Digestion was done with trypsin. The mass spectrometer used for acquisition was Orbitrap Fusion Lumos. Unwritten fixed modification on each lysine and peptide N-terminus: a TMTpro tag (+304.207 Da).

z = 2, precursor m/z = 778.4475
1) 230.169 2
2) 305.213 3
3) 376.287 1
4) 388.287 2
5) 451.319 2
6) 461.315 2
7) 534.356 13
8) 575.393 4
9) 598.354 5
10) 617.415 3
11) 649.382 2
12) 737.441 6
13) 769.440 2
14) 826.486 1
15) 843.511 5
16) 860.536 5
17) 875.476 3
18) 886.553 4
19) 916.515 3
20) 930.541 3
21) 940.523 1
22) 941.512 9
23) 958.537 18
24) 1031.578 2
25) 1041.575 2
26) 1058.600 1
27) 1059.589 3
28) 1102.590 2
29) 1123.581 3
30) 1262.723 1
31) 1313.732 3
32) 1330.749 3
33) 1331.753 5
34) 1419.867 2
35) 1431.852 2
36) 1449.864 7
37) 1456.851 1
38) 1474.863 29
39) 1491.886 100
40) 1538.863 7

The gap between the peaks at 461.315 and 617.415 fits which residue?
The distance between the peaks is 156.100, which fits the residue mass of arginine (R), 156.101.

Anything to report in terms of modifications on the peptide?
Yes, list oxidation on M6.

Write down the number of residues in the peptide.
7 residues long.

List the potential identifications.
RRPEDM[+15.9949]K [99%]

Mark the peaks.
| m/z | ion |
|---|---|
| 958.537 | b5 |
| 534.356 | y2-CH4SO |
| 941.512 | b5-NH3 |
| 843.511 | b4 |
| 598.354 | y2 |
| 617.415 | b2 |
| 305.213 | tag ion |
| 875.476 | y5-CH4SO |
| 930.541 | a5 |
| 1041.575 | b6-CH4SO |
| 769.440 | p-H2O^2+ |
| 461.315 | b1 |
| 1031.578 | y6-CH4SO |
| 451.319 | y1 |
| 649.382 | y3-CH4SO |
| 826.486 | b4-NH3 |
| 940.523 | b5-H2O |

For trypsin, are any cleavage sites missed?
Uncut after R1; total 1.

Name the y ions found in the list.
y1 and y2.

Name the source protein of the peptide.
Oxygen-dependent coproporphyrinogen-III oxidase, mitochondrial (Cpox, P36552), residues 132 to 138.

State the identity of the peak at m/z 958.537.
For m/z 958.537, the assignment is b5: the first 5 residues (RRPED), charge 1+.